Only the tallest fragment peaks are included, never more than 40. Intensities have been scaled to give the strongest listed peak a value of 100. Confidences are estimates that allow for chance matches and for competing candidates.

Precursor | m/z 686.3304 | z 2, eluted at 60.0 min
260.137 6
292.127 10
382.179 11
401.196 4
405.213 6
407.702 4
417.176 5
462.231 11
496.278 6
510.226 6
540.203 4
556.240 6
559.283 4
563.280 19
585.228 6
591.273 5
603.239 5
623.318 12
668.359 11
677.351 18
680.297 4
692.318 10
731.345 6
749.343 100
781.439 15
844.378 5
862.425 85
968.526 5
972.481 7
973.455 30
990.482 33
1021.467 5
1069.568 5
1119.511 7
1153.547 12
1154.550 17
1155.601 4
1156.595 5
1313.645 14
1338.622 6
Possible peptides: {"AFYQIGETWEK": "99%"}
Bonds covered: 7 of 10 | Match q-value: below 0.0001 | Protein: Fibronectin (fn1b, A0A8C9ZX75) | Observed mass: 1370.646 Da
Fragment matches: y3 at 462.23, y4 at 563.28, y5 at 692.32, y6 at 749.34, y7 at 862.43, y8 at 990.48, y9 at 1153.55, b3 at 382.18, b4 at 510.23, b5 at 623.32, y6-H2O at 731.35, y8-H2O at 972.48, y8-NH3 at 973.46, int YQ at 292.13, int YQI at 405.21, int ETW at 417.18
Probable co-eluting peptide: QSSTWLTAYVSK (2+, m/z 685.85): y4 at 496.28, y6 at 668.36, y7 at 781.44, y10 at 1155.60

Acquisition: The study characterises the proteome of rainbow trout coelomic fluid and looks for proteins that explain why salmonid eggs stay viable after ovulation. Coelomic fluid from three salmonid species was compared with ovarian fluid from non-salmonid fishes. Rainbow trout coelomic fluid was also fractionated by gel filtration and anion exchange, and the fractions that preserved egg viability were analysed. The peptides come from proteins digested with trypsin. MS/MS acquired on timsTOF Pro.